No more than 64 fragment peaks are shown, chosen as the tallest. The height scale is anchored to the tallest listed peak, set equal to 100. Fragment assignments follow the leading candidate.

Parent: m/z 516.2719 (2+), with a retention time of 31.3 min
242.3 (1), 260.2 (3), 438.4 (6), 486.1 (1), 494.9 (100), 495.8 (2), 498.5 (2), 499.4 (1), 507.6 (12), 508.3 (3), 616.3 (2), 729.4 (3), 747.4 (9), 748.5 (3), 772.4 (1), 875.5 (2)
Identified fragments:
  260.2 y2 +LK
  747.4 y6
  438.4 y7²⁺ +K
  772.4 b6
  242.3 y2-H2O
  729.4 y6-H2O
  507.6 p-H2O²⁺
  748.5 y6 13C
Peptide call: [+43.0058]-IKNDEELK
How sure: about even, 40%
Also possible: n/a
Neutral mass: 1030.529 Da

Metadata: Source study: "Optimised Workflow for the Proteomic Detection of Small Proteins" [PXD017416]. Origin (species): Bacillus subtilis subsp. subtilis str. 168. Recorded for this sample: strain: 168 trp+; material: cells; extract: Lys-C digest; method: LTQ Orbitrap Elite, CID. These are CID spectra. Expect fragment mass errors of up to 0.5 m/z.